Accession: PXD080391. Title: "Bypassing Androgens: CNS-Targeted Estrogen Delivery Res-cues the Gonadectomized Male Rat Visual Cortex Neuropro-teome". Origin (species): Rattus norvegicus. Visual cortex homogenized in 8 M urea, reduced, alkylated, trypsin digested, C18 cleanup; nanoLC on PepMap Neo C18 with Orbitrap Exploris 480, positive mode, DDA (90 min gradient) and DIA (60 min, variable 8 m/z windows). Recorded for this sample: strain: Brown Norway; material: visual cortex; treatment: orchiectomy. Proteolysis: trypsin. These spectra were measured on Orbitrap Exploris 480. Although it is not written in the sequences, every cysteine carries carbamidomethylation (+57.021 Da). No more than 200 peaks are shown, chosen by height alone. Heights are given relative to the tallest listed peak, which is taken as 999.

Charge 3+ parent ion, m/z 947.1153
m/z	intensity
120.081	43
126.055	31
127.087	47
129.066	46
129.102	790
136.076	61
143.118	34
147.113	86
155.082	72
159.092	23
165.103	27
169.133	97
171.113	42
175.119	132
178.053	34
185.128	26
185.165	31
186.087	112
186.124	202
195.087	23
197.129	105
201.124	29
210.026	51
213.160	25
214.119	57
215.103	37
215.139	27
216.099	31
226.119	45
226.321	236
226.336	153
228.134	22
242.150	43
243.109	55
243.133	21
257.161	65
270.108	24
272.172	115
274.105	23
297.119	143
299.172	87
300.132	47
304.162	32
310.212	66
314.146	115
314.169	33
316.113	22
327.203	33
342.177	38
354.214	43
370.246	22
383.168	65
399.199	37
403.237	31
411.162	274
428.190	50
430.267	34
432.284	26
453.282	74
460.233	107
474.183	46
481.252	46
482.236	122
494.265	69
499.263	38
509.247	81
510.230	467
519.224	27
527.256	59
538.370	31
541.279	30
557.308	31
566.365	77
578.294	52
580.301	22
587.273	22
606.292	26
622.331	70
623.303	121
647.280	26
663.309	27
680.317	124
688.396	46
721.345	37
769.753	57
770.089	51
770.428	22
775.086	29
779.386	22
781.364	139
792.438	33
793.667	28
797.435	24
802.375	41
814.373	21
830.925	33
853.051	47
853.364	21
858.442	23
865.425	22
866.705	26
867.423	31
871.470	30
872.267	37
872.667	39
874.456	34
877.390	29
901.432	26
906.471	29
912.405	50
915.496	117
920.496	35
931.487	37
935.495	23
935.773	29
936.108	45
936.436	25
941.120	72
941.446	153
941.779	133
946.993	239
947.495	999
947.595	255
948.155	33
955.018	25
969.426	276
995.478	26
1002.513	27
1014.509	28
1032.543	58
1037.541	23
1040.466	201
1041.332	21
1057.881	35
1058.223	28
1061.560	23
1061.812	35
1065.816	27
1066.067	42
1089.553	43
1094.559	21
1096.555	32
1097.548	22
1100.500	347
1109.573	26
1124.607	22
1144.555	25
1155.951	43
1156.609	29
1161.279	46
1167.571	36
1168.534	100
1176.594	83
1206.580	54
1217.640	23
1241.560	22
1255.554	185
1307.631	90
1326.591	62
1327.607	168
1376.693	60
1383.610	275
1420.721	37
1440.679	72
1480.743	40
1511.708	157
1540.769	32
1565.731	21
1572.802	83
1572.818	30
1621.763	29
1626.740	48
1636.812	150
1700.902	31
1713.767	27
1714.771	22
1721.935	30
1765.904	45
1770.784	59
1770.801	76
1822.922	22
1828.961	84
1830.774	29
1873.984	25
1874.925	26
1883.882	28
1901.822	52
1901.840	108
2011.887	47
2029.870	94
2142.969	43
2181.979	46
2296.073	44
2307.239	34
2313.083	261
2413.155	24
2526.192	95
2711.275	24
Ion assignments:
175.119 y1
272.172 y2
460.233 y4
623.303 y5
680.317 y6
781.364 y7
912.405 y8
969.426 y9
1040.466 y10
1168.534 y11
1255.554 y12
1326.591 y13
1383.610 y14
1511.708 y15
1626.740 y16
1713.767 y17
1770.784 y18
1901.822 y19
2029.870 y20
2142.969 y21
1100.500 y22^2
2313.083 y23
1206.580 y24^2
2526.192 y25
2711.275 y27
186.087 b2
314.146 b3
428.190 b4
527.256 b5
877.390 y18-NH3^2
2011.887 y20-H2O
2181.979 y22-H2O
2296.073 y23-NH3
297.119 b3-NH3
411.162 b4-NH3
509.247 b5-H2O
510.230 b5-NH3
622.331 b6-H2O
792.438 b8-H2O
920.496 b9-H2O
499.263 a5
941.120 p-H2O^3
941.446 p-NH3^3
129.066 int GA
143.118 int IG-CO
171.113 int IG
185.165 int VI-CO
186.124 int KG
213.160 int VI
214.119 int NV
216.099 int SQ
242.150 int LQ
243.109 int QN
257.161 int KGA
299.172 int GLQ
300.132 int GQN
327.203 int NVI
342.177 int QNV
399.199 int GQNV
136.076 imm. Y
941.779 p-NH3^3 isotope
1714.771 y17 isotope
Match: QGQNVIGLQMGSN[Deamidated]KGASQAGMTGYGMPR
ID confidence: high
Calculated mass: 2838.3211 Da | Error: +1.0 ppm | Explained intensity: 43% | Backbone bonds with an ion: 26 of 27 | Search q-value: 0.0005 | Species: Rattus norvegicus | Precursor neutral mass: 2838.324 Da